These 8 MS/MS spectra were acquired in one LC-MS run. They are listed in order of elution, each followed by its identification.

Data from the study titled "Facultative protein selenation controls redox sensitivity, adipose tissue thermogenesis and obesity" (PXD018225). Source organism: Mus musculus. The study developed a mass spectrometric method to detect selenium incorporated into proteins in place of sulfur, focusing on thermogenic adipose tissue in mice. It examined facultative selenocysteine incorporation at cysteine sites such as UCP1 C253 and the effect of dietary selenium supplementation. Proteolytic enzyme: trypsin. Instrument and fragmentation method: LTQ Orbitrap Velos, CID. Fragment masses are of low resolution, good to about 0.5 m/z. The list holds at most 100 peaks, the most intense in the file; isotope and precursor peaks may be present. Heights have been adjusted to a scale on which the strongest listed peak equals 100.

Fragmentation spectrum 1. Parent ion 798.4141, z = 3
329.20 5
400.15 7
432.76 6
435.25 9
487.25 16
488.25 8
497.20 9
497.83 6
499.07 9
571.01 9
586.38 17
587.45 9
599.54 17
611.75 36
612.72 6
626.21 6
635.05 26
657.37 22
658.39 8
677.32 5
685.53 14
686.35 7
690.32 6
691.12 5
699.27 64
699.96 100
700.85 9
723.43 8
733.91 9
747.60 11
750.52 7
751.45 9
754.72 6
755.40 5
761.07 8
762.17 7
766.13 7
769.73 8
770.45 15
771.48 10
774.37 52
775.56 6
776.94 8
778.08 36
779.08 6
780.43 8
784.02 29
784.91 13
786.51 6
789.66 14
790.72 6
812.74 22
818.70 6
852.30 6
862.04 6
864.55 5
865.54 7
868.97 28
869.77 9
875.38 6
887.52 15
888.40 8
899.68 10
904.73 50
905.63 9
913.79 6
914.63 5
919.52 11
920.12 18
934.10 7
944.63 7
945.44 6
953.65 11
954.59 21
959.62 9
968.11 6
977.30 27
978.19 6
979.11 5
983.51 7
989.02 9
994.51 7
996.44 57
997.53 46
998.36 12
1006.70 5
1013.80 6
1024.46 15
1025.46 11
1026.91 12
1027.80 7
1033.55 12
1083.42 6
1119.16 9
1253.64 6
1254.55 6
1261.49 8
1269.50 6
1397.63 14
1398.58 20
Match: [TMT6plex]-RAFMEEFGAEPELAVSAPGR
Certainty: confident, 99%
Calculated mass: 2392.2048 Da | Precursor error: +6.5 ppm
Fragment matches: [(699.27, "b10^2"), (996.44, "y10"), (904.73, "b14^2"), (868.97, "b13^2"), (635.05, "b9^2"), (657.37, "y7"), (812.74, "b12^2"), (586.38, "y6 or b3-H2O"), (599.54, "b8^2"), (487.25, "y5"), (1024.46, "b17-NH3^2 or b17-H2O^2"), (770.45, "y8"), (1397.63, "b10"), (499.07, "y10^2"), (571.01, "b7^2"), (497.20, "b6^2"), (658.39, "y7 isotope"), (400.15, "y4"), (1253.64, "y13"), (432.76, "b5^2"), (864.55, "b5"), (329.20, "y3")]

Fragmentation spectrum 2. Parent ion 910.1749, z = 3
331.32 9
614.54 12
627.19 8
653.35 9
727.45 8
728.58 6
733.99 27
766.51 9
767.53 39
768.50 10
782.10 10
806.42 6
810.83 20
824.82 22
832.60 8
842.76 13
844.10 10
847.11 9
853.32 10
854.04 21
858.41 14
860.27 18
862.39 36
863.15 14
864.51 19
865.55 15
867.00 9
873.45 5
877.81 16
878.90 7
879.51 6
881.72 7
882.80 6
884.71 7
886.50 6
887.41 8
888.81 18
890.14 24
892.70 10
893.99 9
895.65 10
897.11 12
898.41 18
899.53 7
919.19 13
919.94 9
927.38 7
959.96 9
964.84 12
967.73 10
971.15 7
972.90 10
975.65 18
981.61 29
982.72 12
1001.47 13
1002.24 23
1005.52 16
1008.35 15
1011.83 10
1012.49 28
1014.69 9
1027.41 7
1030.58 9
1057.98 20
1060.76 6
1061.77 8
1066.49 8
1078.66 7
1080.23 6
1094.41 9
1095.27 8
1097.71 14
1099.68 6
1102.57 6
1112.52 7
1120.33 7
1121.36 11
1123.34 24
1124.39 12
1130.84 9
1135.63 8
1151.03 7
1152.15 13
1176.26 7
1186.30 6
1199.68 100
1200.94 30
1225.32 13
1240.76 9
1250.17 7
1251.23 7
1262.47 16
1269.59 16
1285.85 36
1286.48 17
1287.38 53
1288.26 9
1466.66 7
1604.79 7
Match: [TMT6plex]-TPWLYDQEGGVEK[TMT6plex]PFFK[TMT6plex]
Certainty: confident, 99%
Calculated mass: 2727.4881 Da | Precursor error: +5.4 ppm
Fragment matches: [(1199.68, "y16^2"), (767.53, "y4"), (862.39, "y11^2"), (981.61, "b13^2"), (733.99, "y9^2"), (1057.98, "y14^2"), (1005.52, "b6"), (1262.47, "b8"), (1001.47, "y13^2"), (768.50, "y4 isotope"), (919.94, "y12^2"), (331.32, "b1"), (653.35, "y3-NH3"), (727.45, "b4"), (1604.79, "b12"), (1466.66, "y9"), (1151.03, "y15^2")]

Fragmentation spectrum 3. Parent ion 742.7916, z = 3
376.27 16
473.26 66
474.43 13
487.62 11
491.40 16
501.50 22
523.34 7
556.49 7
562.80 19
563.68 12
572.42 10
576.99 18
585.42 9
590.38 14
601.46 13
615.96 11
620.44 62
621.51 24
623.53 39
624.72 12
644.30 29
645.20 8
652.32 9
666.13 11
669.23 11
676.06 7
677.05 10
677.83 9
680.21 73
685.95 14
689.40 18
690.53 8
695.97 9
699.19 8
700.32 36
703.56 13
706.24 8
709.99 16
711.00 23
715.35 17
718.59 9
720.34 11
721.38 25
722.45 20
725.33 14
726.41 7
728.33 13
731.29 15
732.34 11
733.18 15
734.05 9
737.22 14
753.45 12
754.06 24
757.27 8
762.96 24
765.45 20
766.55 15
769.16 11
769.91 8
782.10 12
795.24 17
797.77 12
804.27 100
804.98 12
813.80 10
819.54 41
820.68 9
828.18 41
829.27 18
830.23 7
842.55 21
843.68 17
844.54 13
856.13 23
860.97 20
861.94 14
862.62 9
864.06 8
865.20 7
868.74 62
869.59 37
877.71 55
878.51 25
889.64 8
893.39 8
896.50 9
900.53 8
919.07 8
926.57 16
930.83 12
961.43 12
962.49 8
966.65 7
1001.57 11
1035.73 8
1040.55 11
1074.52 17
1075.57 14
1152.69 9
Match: [TMT6plex]-K[TMT6plex]EATLPFLFTPFK[TMT6plex]
Certainty: confident, 99%
Calculated mass: 2225.3432 Da | Precursor error: +4.4 ppm
Fragment matches: [(804.27, "b10^2"), (680.21, "b8^2"), (868.74, "y5"), (620.44, "y3"), (623.53, "b7^2"), (869.59, "y5 isotope"), (721.38, "y4"), (621.51, "y3 isotope"), (501.50, "b5^2"), (491.40, "y6^2"), (376.27, "y1"), (753.45, "b9^2"), (1001.57, "b5"), (523.34, "y2")]

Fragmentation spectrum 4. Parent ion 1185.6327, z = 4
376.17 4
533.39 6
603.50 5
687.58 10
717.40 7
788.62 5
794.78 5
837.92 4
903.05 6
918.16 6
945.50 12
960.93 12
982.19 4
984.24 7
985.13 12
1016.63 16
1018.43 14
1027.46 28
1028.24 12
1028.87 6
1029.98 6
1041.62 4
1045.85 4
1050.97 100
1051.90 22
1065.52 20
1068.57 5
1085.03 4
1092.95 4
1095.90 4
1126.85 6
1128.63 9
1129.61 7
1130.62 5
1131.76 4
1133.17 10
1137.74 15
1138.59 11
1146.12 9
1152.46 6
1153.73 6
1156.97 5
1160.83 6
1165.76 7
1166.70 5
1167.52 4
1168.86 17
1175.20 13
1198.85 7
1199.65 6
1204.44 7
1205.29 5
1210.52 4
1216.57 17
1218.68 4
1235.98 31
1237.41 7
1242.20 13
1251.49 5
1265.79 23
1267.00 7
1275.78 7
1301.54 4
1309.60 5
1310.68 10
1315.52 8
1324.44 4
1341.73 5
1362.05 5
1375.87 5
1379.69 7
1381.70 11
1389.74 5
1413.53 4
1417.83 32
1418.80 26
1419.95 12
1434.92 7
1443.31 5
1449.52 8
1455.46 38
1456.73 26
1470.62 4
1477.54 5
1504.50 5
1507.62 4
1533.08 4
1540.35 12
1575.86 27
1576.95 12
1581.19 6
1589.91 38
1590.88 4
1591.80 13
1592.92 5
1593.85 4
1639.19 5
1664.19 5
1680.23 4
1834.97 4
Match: [TMT6plex]-TSDSK[TMT6plex]EEIK[TMT6plex]EPESFNAAAQEAEAPYISIAC[Nethylmaleimide]DLIK[TMT6plex]
Certainty: confident, 99%
Calculated mass: 4738.4711 Da | Precursor error: +6.5 ppm
Fragment matches: [(1050.97, "b23^3"), (1589.91, "y11"), (1455.46, "b33^3"), (1417.83, "b32^3"), (1235.98, "b7 or b28-H2O^3"), (1027.46, "b22^3"), (1575.86, "b23^2"), (1265.79, "b29^3"), (1216.57, "y8"), (1016.63, "y6"), (1137.74, "b25^3"), (1242.20, "b28^3"), (945.50, "y5"), (1540.35, "b22^2"), (960.93, "b20^3"), (717.40, "y4"), (533.39, "b3"), (1375.87, "b19^2"), (1590.88, "y11 isotope"), (376.17, "y1"), (1218.68, "b7-NH3"), (1834.97, "b10")]

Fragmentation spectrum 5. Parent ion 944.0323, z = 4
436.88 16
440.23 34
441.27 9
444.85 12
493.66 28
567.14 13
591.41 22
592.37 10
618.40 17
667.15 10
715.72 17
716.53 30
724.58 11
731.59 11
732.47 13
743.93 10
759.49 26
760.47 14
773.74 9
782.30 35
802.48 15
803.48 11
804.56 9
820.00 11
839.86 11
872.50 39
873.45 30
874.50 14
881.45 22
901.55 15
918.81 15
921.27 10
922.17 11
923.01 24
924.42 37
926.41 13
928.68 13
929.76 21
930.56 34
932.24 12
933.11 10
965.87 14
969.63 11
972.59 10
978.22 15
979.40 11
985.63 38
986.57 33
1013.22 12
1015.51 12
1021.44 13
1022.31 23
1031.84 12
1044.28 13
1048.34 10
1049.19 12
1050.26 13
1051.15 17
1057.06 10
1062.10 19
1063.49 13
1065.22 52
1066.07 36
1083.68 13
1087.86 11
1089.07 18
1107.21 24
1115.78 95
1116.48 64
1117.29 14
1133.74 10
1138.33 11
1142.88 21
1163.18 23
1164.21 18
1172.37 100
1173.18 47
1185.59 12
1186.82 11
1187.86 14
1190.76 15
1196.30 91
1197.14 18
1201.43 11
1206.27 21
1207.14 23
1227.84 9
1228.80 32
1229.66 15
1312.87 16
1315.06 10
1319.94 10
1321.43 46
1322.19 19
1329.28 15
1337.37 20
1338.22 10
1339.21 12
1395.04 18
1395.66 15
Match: [TMT6plex]-VYVPALIFGQLLTSSNYDDDEK[TMT6plex]K[TMT6plex]VTGGR
Certainty: confident, 99%
Calculated mass: 3772.0656 Da | Precursor error: +9.1 ppm
Fragment matches: [(1172.37, "y17^2"), (1115.78, "y16^2"), (1065.22, "y15^2"), (1321.43, "y20^2"), (872.50, "b6"), (985.63, "b7"), (930.56, "y21^3"), (1228.80, "y18^2"), (759.49, "b5"), (591.41, "b3"), (1395.04, "y21^2"), (760.47, "b5 isotope"), (1021.44, "y14^2"), (592.37, "b3 isotope")]

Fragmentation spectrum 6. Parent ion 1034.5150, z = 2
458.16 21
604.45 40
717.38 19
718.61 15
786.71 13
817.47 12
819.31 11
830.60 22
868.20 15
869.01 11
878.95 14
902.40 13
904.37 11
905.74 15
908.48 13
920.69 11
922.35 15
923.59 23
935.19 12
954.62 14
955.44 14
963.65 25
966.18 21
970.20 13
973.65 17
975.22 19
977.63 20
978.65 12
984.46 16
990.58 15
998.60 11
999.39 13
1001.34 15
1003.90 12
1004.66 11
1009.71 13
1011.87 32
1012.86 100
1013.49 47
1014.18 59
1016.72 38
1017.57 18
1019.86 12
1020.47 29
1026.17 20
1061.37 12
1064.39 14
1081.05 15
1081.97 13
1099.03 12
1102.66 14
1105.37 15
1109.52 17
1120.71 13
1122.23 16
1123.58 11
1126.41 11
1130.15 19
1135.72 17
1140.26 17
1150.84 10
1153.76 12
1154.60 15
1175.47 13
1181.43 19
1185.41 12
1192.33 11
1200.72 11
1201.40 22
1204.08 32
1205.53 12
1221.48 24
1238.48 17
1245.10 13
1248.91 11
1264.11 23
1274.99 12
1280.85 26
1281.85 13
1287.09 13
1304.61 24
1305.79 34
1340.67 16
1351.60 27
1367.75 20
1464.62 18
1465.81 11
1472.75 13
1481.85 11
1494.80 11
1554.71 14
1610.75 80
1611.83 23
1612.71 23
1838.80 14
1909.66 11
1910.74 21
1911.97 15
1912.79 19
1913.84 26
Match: [TMT6plex]-C[Nethylmaleimide]PC[Nethylmaleimide]NC[Nethylmaleimide]LLIC[Nethylmaleimide]K[TMT6plex]
Certainty: probable, 90%
Calculated mass: 2067.0067 Da | Precursor error: +4.2 ppm
Fragment matches: [(1610.75, "y9"), (604.45, "y2"), (1351.60, "b7"), (1221.48, "b6-NH3"), (1611.83, "y9 isotope"), (830.60, "y4"), (458.16, "b1"), (717.38, "y3"), (1464.62, "b8"), (1238.48, "b6"), (1154.60, "y6-NH3"), (1465.81, "b8 isotope")]

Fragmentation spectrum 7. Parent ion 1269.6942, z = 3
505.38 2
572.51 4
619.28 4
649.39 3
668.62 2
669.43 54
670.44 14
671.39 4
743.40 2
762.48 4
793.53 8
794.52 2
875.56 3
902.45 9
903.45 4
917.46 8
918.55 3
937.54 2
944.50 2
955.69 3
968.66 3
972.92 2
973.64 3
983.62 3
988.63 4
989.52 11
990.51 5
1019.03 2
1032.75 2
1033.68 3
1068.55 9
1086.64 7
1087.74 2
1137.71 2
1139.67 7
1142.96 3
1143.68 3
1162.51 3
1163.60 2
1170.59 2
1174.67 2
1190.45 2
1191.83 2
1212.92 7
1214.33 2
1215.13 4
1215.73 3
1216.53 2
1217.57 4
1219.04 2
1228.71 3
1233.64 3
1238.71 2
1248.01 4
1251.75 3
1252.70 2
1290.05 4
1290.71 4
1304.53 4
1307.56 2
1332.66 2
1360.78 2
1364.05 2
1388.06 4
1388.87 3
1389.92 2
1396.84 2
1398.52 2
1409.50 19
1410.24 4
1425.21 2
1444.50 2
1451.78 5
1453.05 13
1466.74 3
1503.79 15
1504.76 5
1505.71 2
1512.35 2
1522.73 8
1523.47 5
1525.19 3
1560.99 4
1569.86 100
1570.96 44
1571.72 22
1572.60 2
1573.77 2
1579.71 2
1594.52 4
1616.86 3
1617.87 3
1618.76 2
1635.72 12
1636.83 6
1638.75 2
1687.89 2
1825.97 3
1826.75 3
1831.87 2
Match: [TMT6plex]-GSMVGPFQEAAFALPVSGMDK[TMT6plex]PVFTDPPVK[TMT6plex]
Certainty: confident, 99%
Calculated mass: 3806.0396 Da | Precursor error: +5.6 ppm
Fragment matches: [(1569.86, "b26^2"), (669.43, "y4"), (670.44, "y4 isotope"), (1453.05, "b24-H2O^2"), (1635.72, "b14"), (1068.55, "y26^3"), (793.53, "y10^2"), (1522.73, "b13"), (1086.64, "y16^2"), (1636.83, "b14 isotope"), (572.51, "y3"), (1304.53, "b11"), (1228.71, "y9"), (1233.64, "b10"), (1162.51, "b9"), (1033.68, "b8"), (1163.60, "b9 isotope"), (1512.35, "b25^2"), (505.38, "b3")]

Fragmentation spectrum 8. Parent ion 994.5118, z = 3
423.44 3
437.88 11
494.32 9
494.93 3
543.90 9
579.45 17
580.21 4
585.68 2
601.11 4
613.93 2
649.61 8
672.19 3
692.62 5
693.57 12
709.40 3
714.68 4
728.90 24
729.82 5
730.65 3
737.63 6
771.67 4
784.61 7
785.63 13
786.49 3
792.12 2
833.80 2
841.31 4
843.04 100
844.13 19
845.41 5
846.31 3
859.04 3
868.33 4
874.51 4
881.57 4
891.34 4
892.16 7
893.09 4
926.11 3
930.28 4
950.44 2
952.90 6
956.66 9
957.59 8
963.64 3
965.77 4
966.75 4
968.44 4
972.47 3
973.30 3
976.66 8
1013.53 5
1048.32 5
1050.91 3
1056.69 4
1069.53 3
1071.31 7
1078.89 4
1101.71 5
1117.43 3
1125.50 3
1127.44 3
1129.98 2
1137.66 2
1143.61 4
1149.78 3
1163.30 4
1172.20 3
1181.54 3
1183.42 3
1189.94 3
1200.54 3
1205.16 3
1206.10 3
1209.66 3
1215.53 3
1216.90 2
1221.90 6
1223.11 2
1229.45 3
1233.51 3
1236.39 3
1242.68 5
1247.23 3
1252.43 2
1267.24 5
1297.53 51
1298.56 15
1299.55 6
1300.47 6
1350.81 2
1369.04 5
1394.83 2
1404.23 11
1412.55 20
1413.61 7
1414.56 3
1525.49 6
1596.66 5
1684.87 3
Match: [TMT6plex]-TLPPVHLVAC[Nethylmaleimide]ALDPMLDDSVM[Oxidation]FAR
Certainty: confident, 99%
Calculated mass: 2980.5063 Da | Precursor error: +2.4 ppm
Fragment matches: [(843.04, "b13^2"), (1297.53, "y11"), (728.90, "b11^2"), (1412.55, "y12"), (579.45, "b9^2"), (1298.56, "y11 isotope"), (785.63, "b12^2"), (693.57, "b10^2"), (437.88, "b6^2"), (1404.23, "b23^2"), (543.90, "b8^2"), (956.66, "y8 or b15^2"), (494.32, "b7^2"), (1413.61, "y12 isotope"), (1013.53, "b16^2"), (1596.66, "y14"), (841.31, "y7"), (874.51, "b6"), (1684.87, "b13"), (1069.53, "y9"), (1200.54, "y10")]